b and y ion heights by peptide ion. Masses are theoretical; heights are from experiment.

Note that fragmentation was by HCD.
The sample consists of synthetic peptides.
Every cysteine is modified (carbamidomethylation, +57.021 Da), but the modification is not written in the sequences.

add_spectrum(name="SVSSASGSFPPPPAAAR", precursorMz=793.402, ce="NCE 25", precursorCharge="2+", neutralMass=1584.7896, mz=np.array([175.119, 187.108, 246.156, 274.140, 317.193, 361.172, 388.230, 388.724, 432.209, 462.259, 485.283, 519.241, 576.262, 577.801, 582.336, 613.320, 656.836, 663.294, 679.389, 700.352, 776.441, 810.363, 907.416, 923.510, 1004.468, 1010.542, 1067.563, 1101.521, 1154.595, 1225.632, 1269.611, 1312.664, 1340.648, 1399.696, 1411.685]), y=np.array([1, 2, 1, 1, 1, 1, 1, 3, 2, 1, 2, 1, 1, 1, 2, 1, 1, 3, 9, 1, 100, 5, 1, 13, 1, 5, 8, 1, 9, 1, 1, 1, 1, 1, 1]), label=["y1", "b2", "y2", "b3", "y3", "b4", "y4", "y8++", "b5", "y9++", "y5", "b6", "b7", "y12++", "y6", "y13++", "y14++", "b8", "y7", "y15++", "y8", "b9", "b10", "y9", "b11", "y10", "y11", "b12", "y12", "y13", "b14", "y14", "b15", "y15", "b16"])

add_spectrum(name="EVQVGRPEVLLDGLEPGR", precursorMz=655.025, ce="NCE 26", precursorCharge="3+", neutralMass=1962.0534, mz=np.array([165.100, 175.119, 229.118, 232.140, 286.164, 314.674, 329.193, 357.177, 372.188, 383.714, 428.730, 448.235, 456.245, 458.236, 485.272, 497.769, 554.311, 571.320, 610.854, 628.341, 647.854, 668.367, 669.368, 696.878, 743.368, 753.420, 754.415, 766.421, 803.949, 856.452, 867.979, 895.463, 969.536, 994.532, 1068.605, 1107.616, 1220.700, 1294.700, 1335.727, 1392.748]), y=np.array([1, 2, 16, 1, 1, 1, 40, 15, 2, 2, 6, 1, 4, 33, 3, 8, 19, 13, 7, 63, 3, 4, 5, 8, 100, 2, 73, 3, 62, 37, 80, 4, 7, 15, 1, 22, 3, 2, 1, 2]), label=["y3++", "y1", "b2", "y2", "y5++", "y6++", "y3", "b3", "y7++", "b7++", "y8++", "b8++", "b4", "y4", "y9++", "b9++", "b10++", "y5", "b11++", "y6", "y12++", "b12++", "b6", "b13++", "y7", "b14++", "y14++", "b7", "y15++", "y8", "y16++", "b8", "y9", "b9", "y10", "b10", "b11", "y12", "b12", "b13"])

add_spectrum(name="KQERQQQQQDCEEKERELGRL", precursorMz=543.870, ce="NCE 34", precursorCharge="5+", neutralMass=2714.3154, mz=np.array([132.102, 229.658, 257.161, 266.812, 271.656, 288.203, 309.498, 334.201, 345.224, 352.184, 372.230, 377.216, 394.871, 399.714, 420.230, 433.213, 436.751, 458.309, 463.744, 473.573, 500.799, 511.916, 527.773, 554.602, 565.320, 591.802, 597.288, 615.283, 629.841, 649.316, 709.856, 729.331, 767.370, 777.380, 793.852, 820.395, 831.399, 895.429, 926.480]), y=np.array([6, 1, 6, 1, 3, 1, 3, 6, 12, 7, 19, 14, 2, 32, 5, 6, 33, 12, 65, 89, 68, 17, 76, 5, 100, 14, 4, 7, 77, 44, 66, 5, 57, 3, 3, 2, 22, 6, 5]), label=["y1", "y4++", "b2", "b6+++", "b4++", "y2", "b7+++", "y8+++", "y3", "b8+++", "y6++", "y9+++", "b9+++", "b6++", "y10+++", "b10+++", "y7++", "y4", "b7++", "y11+++", "y8++", "y12+++", "b8++", "y13+++", "y9++", "b9++", "y14+++", "b14+++", "y10++", "b10++", "y11++", "b11++", "y12++", "y18+++", "b12++", "y19+++", "y13++", "y14++", "b7"])

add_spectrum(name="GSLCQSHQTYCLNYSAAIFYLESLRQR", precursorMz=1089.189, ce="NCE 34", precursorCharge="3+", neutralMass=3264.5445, mz=np.array([175.119, 258.145, 303.178, 330.201, 394.722, 418.175, 451.264, 459.279, 532.796, 606.330, 633.266, 659.395, 662.872, 698.391, 733.909, 770.325, 777.425, 858.957, 898.384, 900.377, 901.521, 915.979, 971.415, 972.521, 999.431, 1052.536, 1064.585, 1134.068, 1162.495, 1184.591, 1211.653, 1248.621, 1317.150, 1322.525, 1360.666, 1395.774, 1424.695]), y=np.array([54, 16, 19, 42, 11, 26, 8, 5, 22, 50, 9, 23, 20, 20, 23, 51, 24, 21, 44, 7, 9, 33, 7, 19, 22, 40, 13, 51, 19, 100, 21, 84, 46, 10, 35, 8, 14]), label=["y1", "b3", "y2", "y5++", "y6++", "b4", "y7++", "y3", "y8++", "y9++", "b6", "y5", "y10++", "y11++", "y12++", "b7", "y13++", "y14++", "b8", "b15++", "y7", "y15++", "b17++", "y16++", "b9", "y17++", "y8", "y18++", "b10", "y19++", "y9", "y20++", "y21++", "b11", "y22++", "y11", "y23++"])

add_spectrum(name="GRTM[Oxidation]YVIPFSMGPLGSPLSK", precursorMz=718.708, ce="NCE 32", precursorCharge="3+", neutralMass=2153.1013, mz=np.array([147.113, 234.145, 313.142, 362.676, 399.740, 419.218, 428.250, 444.282, 462.213, 467.744, 531.314, 588.335, 625.276, 659.347, 701.419, 715.889, 724.345, 798.472, 837.429, 855.493, 986.534, 1073.566, 1081.550, 1168.582, 1220.634, 1299.622, 1317.687, 1356.644]), y=np.array([15, 12, 2, 10, 35, 8, 6, 43, 7, 9, 11, 46, 16, 13, 17, 2, 33, 62, 100, 69, 16, 23, 9, 10, 7, 4, 17, 9]), label=["y1", "y2", "b5++", "b6++", "y8++", "b7++", "y9++", "y4", "b4", "b8++", "y5", "y6", "b5", "y13++", "y7", "y14++", "b6", "y8", "b7", "y9", "y10", "y11", "b9", "b10", "y12", "b11", "y13", "b12"])

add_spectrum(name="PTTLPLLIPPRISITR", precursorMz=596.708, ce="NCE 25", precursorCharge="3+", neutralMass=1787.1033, mz=np.array([175.119, 199.108, 300.155, 413.239, 470.290, 526.832, 583.374, 600.379, 639.916, 688.443, 744.985, 795.509, 846.033]), y=np.array([1, 9, 7, 10, 6, 2, 3, 11, 2, 100, 11, 40, 21]), label=["y1", "b2", "b3", "b4", "y8++", "y9++", "y10++", "b11++", "y11++", "y12++", "y13++", "y14++", "y15++"])

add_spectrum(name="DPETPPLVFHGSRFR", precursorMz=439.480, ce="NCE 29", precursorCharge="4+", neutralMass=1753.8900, mz=np.array([175.119, 208.119, 213.087, 253.805, 302.828, 311.675, 322.187, 335.851, 342.130, 380.204, 405.896, 438.247, 443.177, 453.738, 471.930, 503.272, 540.230, 559.815, 565.320, 608.341, 622.342, 637.283, 656.867, 750.367]), y=np.array([69, 1, 15, 3, 6, 7, 6, 2, 9, 28, 26, 95, 13, 86, 2, 100, 9, 38, 3, 96, 6, 2, 23, 4]), label=["y1", "y5+++", "b2", "y6+++", "y7+++", "y5++", "y2", "y8+++", "b3", "y6++", "y10+++", "y11+++", "b4", "y7++", "y12+++", "y8++", "b5", "y9++", "y4", "y10++", "y5", "b6", "y11++", "b7"])

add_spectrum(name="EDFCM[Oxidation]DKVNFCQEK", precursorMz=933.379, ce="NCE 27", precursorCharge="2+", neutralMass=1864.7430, mz=np.array([147.113, 245.077, 276.155, 392.145, 404.214, 526.763, 552.176, 564.245, 657.794, 699.211, 711.313, 737.810, 811.344, 814.238, 825.356, 860.326, 868.857, 942.333, 1041.402, 1052.519, 1155.445, 1167.546, 1302.513, 1314.582, 1462.544, 1474.612, 1719.645]), y=np.array([11, 11, 15, 8, 13, 3, 5, 34, 7, 4, 27, 27, 100, 7, 53, 14, 13, 6, 19, 26, 8, 19, 12, 10, 4, 3, 4]), label=["y1", "b2", "y2", "b3", "y3", "y8++", "b4", "y4", "y10++", "b5", "y5", "y11++", "y12++", "b6", "y6", "b13++", "y13++", "b7", "b8", "y8", "b9", "y9", "b10", "y10", "b11", "y11", "b13"])

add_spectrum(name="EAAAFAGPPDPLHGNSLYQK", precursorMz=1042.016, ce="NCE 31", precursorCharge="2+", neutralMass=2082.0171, mz=np.array([147.113, 201.087, 272.124, 275.171, 343.161, 438.235, 490.230, 733.375, 761.886, 797.405, 809.415, 870.939, 906.457, 941.976, 946.474, 1156.611, 1368.691, 1465.743, 1522.765, 1593.802]), y=np.array([17, 21, 37, 16, 44, 16, 28, 98, 58, 32, 39, 19, 17, 16, 34, 100, 32, 89, 96, 33]), label=["y1", "b2", "b3", "y2", "b4", "y3", "b5", "y13++", "y14++", "y15++", "y7", "y16++", "y17++", "y18++", "y8", "y10", "y12", "y13", "y14", "y15"])

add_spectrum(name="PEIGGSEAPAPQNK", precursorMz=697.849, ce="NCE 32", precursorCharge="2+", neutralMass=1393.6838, mz=np.array([147.113, 227.103, 261.156, 340.187, 486.267, 654.357, 670.304, 725.394, 741.341, 909.431, 941.469, 1055.512, 1168.596]), y=np.array([23, 100, 9, 17, 84, 58, 13, 23, 16, 13, 11, 60, 37]), label=["y1", "b2", "y2", "b3", "y4", "y6", "b7", "y7", "b8", "b10", "y9", "y11", "y12"])